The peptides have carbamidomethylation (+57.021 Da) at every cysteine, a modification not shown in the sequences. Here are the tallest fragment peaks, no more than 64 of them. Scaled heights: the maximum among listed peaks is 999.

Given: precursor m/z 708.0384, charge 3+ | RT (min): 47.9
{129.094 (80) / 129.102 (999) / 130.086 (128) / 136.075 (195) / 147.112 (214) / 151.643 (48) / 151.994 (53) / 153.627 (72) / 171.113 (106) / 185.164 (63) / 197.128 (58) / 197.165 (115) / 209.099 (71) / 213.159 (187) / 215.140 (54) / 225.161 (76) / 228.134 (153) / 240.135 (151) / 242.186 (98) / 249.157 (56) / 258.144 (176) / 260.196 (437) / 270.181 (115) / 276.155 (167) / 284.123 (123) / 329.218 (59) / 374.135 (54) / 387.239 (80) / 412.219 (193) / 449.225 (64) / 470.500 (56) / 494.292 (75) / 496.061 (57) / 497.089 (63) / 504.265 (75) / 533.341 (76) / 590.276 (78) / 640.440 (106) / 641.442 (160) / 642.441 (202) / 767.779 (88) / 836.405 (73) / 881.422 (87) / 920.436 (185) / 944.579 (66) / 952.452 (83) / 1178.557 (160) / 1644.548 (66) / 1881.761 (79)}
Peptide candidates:
  KYLKPGEKPEATFELDEK, probable
Mods: none
Chemical formula: C97H152N22O31
Precursor mass error: -2.8 ppm
Share of listed intensity explained: 44%
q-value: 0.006
Observed mass: 2121.093 Da
Residues whose order the peaks leave open: K1-K4, P5-K8, P9-E10, T12-E14, L15-D16
Marked peaks:
| m/z | ion |
|---|---|
| 129.10 | y1-H2O+ |
| 130.09 | y1-NH3+ |
| 136.08 | Imm-Y |
| 147.11 | y1+ |
| 258.14 | y2-H2O+ |
| 276.16 | y2+ |
| 284.12 | internal PGE |
| 387.24 | b3-H2O+ |
| 412.22 | internal KPGE |
| 504.27 | y4+ |
| 533.34 | b4+ |
| 881.42 | y7+ |
| 952.45 | y8+ |
| 1178.56 | y10+ |

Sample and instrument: The sample: organism: Clostridium kluyveri-dominated enrichment culture; material: cell pellet; medium: mineral medium. Enzymatic digestion was performed using trypsin. Note that the data were acquired on Q Exactive with HCD fragmentation.